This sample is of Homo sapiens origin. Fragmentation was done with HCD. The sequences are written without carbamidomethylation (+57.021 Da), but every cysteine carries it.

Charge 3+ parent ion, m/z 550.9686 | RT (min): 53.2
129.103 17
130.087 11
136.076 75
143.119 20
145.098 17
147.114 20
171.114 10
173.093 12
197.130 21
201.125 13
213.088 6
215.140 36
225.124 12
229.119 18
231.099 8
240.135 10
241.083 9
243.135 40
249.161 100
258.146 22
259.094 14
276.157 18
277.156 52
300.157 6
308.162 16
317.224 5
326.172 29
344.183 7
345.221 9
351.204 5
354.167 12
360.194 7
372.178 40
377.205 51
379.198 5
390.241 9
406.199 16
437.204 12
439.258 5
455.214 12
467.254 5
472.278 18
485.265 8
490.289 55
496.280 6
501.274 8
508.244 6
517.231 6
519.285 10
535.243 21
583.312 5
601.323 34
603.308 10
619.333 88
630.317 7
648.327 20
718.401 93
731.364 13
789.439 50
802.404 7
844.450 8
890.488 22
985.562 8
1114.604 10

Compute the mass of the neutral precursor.
Subtract 1.00728 from the m/z and multiply the result by 3: 1649.884 Da.

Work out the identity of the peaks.
147.114: y1 +K | 276.157: y2 +E | 377.205: y3 +T | 490.289: y4 +L | 619.333: y5 +E | 718.401: y6 +V | 789.439: y7 +A | 890.488: y8 +T | 277.156: b2 +IY | 390.241: b3 +L | 519.285: b4 +E | 648.327: b5 +E | 129.103: y1-H2O | 130.087: y1-NH3 | 258.146: y2-H2O | 472.278: y4-H2O | 601.323: y5-H2O | 985.562: y9-H2O | 1114.604: y10-H2O | 501.274: b4-H2O | 630.317: b5-H2O | 844.450: b7-H2O | 249.161: a2 | 143.119: internal-AV-CO | 145.098: internal-TA-CO | 171.114: internal-AV | 173.093: internal-TA | 197.130: internal-LT-H2O | 201.125: internal-VE-CO | 213.088: internal-TE-H2O | 215.140: internal-LT | 225.124: internal-LE-H2O | 229.119: internal-VE | 231.099: internal-TE | 241.083: internal-EE-H2O | 243.135: internal-LE | 259.094: internal-EE | 300.157: internal-AVE | 326.172: internal-ELT-H2O | 344.183: internal-ELT | 354.167: internal-LEE-H2O | 372.178: internal-LEE | 406.199: internal-YLE | 485.265: internal-LEEL | 535.243: internal-YLEE | 136.076: Y immonium

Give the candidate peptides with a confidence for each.
1. IYLEELTAVELTEK: 0.99